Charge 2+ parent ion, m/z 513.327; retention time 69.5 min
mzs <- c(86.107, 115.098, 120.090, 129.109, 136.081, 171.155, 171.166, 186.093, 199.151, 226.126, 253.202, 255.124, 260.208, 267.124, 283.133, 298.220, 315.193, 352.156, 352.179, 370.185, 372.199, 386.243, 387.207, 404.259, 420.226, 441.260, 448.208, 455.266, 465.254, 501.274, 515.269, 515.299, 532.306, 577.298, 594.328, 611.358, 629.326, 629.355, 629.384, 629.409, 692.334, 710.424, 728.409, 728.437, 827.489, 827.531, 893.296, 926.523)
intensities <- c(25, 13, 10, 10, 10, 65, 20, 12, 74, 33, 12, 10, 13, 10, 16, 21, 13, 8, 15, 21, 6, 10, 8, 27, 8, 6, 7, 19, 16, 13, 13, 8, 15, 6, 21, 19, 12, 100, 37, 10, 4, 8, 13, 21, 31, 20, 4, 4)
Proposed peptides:
#1 VVVVPQGSLK 0.90
Chemical formula: C47H84N12O13
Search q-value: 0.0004
Residues whose order the peaks leave open: Q6-K10
Fragment matches: y5 (532.306); y6 (629.355); y7 (728.437); y8 (827.489); y4-H2O (386.243); y6-H2O (611.358); y7-H2O (710.424); y9-NH3++ (455.266)

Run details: The sample: organism: Helicobacter pylori. Digestion protease: trypsin.